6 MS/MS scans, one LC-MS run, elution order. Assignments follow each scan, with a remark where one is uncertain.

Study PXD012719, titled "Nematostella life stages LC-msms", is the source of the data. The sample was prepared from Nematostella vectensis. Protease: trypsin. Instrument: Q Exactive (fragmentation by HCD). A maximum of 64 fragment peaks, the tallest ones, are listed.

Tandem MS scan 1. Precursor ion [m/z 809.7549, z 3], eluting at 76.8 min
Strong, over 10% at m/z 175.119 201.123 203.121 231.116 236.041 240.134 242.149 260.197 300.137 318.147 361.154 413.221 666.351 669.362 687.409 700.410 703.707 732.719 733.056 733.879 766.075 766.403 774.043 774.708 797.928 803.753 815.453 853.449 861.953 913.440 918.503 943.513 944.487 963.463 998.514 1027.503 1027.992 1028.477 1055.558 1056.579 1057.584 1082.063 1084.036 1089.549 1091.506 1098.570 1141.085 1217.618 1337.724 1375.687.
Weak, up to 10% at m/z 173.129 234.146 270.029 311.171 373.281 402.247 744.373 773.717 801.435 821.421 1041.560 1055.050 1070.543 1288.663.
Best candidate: MVSLC(cam)LQKEPANRPDANELLK isolated at M+1
How sure: near certain
Bonds covered: 11 of 20
Stretches of unproven order: M1-V2, P10-D15, A16-E18, L20-K21
What each peak is:
260.197	y2
373.281	y3
687.409	y6
1337.724	y12
669.362	y12++
733.879	y13++
797.928	y14++
861.953	y15++
918.503	y16++
998.514	y17++
1055.050	y18++
703.707	y18+++
1098.570	y19++
732.719	y19+++
231.116	b2
318.147	b3
1089.549	b9
1027.503	b18++
1084.036	b19++
853.449	y15-NH3++
300.137	b3-H2O
413.221	b4-H2O
203.121	a2
803.753	parent-NH3+++
173.129	int SL-CO
201.123	int SL
242.149	int LQ
361.154	int SLC(cam)
733.056	y19+++ iso1
1055.558	y18++ iso1

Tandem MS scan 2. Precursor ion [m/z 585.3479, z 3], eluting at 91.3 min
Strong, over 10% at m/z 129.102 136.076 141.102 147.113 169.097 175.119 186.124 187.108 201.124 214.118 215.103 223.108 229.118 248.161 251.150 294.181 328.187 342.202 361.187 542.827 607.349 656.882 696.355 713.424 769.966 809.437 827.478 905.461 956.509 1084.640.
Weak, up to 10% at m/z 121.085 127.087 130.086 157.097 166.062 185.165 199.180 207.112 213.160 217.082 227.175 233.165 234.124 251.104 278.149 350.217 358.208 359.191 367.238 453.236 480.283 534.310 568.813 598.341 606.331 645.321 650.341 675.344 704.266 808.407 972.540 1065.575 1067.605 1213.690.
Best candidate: VDILVEPLRQTLQTK isolated at M+1
How sure: near certain
Bonds covered: 8 of 14
Stretches of unproven order: P7-Q13
What each peak is:
147.113	y1
248.161	y2
1084.640	y9
542.827	y9++
1213.690	y10
607.349	y10++
656.882	y11++
713.424	y12++
769.966	y13++
827.478	y14++
215.103	b2
328.187	b3
129.102	y1-H2O
130.086	y1-NH3
358.208	y3-H2O
359.191	y3-NH3
534.310	y9-NH3++
598.341	y10-H2O++
187.108	a2
342.202	int DIL

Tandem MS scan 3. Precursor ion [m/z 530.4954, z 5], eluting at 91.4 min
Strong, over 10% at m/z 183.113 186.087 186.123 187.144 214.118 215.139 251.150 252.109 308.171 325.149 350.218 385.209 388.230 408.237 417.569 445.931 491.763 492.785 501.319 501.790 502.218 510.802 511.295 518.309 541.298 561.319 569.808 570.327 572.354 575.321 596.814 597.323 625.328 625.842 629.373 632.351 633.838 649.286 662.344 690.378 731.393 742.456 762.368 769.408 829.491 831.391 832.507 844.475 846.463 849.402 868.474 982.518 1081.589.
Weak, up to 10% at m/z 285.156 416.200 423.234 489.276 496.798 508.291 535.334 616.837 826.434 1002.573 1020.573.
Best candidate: LHVK(cm)PSISTFTLGQVNVHNPFVR
How sure: long shot
What each peak is:
518.309	y4
632.351	y5
769.408	y6
385.209	y6++
868.474	y7
982.518	y8
491.763	y8++
1081.589	y9
541.298	y9++
633.838	y11++
690.378	y12++
251.150	b2
350.218	b3
596.814	y10-NH3++
625.328	y11-NH3++
408.237	b7-H2O++
285.156	int GQV
423.234	int HVK(cm)

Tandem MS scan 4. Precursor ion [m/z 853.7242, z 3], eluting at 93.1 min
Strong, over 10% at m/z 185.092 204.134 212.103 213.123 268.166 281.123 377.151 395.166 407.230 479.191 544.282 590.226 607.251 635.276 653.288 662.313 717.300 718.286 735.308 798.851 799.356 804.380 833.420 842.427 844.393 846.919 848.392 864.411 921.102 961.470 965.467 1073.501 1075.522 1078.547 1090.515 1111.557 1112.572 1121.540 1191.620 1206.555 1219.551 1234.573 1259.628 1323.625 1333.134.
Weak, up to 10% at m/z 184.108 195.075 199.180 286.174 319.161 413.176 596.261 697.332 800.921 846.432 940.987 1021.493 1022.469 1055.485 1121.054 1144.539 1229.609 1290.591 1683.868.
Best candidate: NPSNPLAHYDGTAEEILQQC(cam)DGK isolated at M+2
How sure: near certain
Bonds covered: 12 of 22
Stretches of unproven order: N1-P2, S3-N4, P5-T12, G22-K23
What each peak is:
204.134	y2
319.161	y3
479.191	y4
607.251	y5
735.308	y6
848.392	y7
961.470	y8
1090.515	y9
1219.551	y10
1290.591	y11
212.103	b2
413.176	b4
798.851	b15++
590.226	y5-NH3
717.300	y6-H2O
718.286	y6-NH3
1073.501	y9-NH3
195.075	b2-NH3
281.123	b3-H2O
395.166	b4-H2O
184.108	a2
697.332	int PLAHYD
799.356	b15++ iso1

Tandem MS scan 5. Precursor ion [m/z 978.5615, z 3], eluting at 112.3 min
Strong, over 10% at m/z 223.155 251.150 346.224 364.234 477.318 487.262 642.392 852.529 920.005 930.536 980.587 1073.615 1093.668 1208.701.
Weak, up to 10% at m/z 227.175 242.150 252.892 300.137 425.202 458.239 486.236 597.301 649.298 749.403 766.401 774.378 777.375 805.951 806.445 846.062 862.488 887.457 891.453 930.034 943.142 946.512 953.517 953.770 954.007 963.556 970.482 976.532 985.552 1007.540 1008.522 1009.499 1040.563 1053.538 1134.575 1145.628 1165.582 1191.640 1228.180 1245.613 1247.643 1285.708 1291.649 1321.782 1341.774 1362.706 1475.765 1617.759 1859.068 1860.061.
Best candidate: HLILPEKNQPPTELLDLQPLPVSALR isolated at M+2
How sure: very likely
Bonds covered: 11 of 25
Stretches of unproven order: H1-L2, P5-Q9, P10-E13, P19-L20, P21-R26
What each peak is:
642.392	y6
852.529	y8
980.587	y9
1093.668	y10
1208.701	y11
1321.782	y12
1859.068	y17
930.034	y17++
1228.180	y22++
251.150	b2
364.234	b3
477.318	b4
1073.615	b9
749.403	b13++
805.951	b14++
862.488	b15++
920.005	b16++
1040.563	b18++
963.556	y9-NH3
985.552	y18-NH3++
346.224	b3-H2O
223.155	a2
227.175	int LI
242.150	int LQ
425.202	int PPTE
597.301	int PEKNQ
930.536	y17++ iso1
1860.061	y17 iso1

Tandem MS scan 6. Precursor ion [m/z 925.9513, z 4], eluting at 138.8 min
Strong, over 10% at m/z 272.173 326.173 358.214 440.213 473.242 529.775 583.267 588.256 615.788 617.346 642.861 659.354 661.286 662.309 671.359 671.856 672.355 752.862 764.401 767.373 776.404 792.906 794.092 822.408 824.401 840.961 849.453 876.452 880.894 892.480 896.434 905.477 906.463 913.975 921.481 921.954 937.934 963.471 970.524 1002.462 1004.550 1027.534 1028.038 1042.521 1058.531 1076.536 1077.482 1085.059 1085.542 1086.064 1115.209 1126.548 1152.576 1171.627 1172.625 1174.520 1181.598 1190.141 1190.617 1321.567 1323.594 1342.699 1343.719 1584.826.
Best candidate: FPIDFFEHC(cam)QPLNDIELGGADLLHVYNAQQAK isolated at M+1
How sure: toss-up
Other possibilities: FPIDFFEHC(cam)QPLN(deam)DIELGGADLLHVYNAQQAK [long shot]
What each peak is for the leading candidate:
659.354	y6
822.408	y7
921.481	y8
1058.531	y9
529.775	y9++
1171.627	y10
642.861	y11++
764.401	y14++
1584.826	y15
792.906	y15++
849.453	y16++
913.975	y17++
970.524	y18++
1028.038	y19++
1085.059	y20++
1190.141	y22++
1076.536	y28+++
1152.576	y30+++
358.214	b3
473.242	b4
767.373	b6
896.434	b7
1321.567	b10
661.286	b10++
880.894	b14++
905.477	y17-NH3++
1181.598	y22-NH3++
588.256	b9-H2O++
326.173	int PID
440.213	int PLND
1172.625	y10 iso1